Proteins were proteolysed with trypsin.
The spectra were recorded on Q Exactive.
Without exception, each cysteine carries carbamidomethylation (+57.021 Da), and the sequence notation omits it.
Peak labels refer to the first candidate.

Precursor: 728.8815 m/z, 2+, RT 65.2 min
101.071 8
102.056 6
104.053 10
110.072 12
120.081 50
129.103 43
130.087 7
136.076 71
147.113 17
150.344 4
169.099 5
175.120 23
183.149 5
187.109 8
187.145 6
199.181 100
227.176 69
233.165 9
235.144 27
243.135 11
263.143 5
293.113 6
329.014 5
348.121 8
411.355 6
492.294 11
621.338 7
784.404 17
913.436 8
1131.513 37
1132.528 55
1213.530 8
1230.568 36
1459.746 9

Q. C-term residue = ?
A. Arginine, R.

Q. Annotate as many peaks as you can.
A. y1 (175.120); y4 (492.294); y5 (621.338); y6 (784.404); y7 (913.436); y9 (1131.513); y10 (1230.568); b2 (227.176); a2 (199.181); int. VS-H2O (169.099); int. VS (187.109); int. EY (293.113); int. SME (348.121); imm E (102.056); imm M (104.053); imm F (120.081); imm Y (136.076)

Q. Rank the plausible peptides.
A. ILVSMEYEGFLR
P(correct): 99%